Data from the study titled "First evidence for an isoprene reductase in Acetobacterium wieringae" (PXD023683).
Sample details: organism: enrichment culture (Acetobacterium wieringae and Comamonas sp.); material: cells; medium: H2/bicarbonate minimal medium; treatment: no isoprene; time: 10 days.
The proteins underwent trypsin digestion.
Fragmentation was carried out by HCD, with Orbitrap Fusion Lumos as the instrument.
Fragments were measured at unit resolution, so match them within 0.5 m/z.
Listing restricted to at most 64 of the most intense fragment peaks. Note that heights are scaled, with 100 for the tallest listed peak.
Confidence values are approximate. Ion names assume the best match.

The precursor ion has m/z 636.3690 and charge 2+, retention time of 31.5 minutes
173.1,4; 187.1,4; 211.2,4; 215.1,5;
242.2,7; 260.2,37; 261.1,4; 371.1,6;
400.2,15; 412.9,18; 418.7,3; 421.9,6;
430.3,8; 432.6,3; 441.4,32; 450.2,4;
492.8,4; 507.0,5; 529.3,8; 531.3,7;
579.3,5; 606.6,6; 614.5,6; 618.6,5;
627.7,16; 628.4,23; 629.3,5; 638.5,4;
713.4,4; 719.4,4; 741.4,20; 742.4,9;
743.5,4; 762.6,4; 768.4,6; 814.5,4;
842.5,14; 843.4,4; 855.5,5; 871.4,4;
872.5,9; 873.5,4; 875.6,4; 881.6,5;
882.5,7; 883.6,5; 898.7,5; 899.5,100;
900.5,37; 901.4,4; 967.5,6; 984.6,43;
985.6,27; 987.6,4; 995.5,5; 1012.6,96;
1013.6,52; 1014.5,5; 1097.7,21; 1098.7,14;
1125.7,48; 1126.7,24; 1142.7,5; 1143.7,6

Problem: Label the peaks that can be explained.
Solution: y2 +IK at 260.2; y4 +GI at 430.3; y5 +T at 531.3; y8 +EVL at 872.5; y9 +D at 987.6; b3 +RQD at 400.2; b4 +E at 529.3; b6 +VL at 741.4; b7 +T at 842.5; b8 +G at 899.5; b9 +I at 1012.6; b10 +I at 1125.7; y2-H2O at 242.2; y8-NH3 at 855.5; b7-H2O^2 at 412.9; b8-H2O at 881.6; b8-NH3 at 882.5; b9-NH3 at 995.5; a6 at 713.4; a7 at 814.5; a9 at 984.6; a10 or y10-H2O at 1097.7; prec-H2O^2 at 627.7; b6 M+1 at 742.4; b7 M+1 at 843.4; y8 M+1 at 873.5; b8-NH3 M+1 at 883.6; b8 M+1 at 900.5; b9 M+1 at 1013.6; b10 M+1 at 1126.7

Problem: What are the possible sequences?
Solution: RQDEVLTGIIK
Assignment confidence: 0.99

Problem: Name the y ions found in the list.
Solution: y2, y4, y5, y8 and y9.

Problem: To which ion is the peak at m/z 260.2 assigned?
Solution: Ion y2 is the peak at m/z 260.2: the last 2 residues (IK), charge 1+.

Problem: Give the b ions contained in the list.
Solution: b3, b4, b6, b7, b8, b9 and b10.

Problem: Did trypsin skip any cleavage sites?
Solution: 1, on the C-terminal side of R1.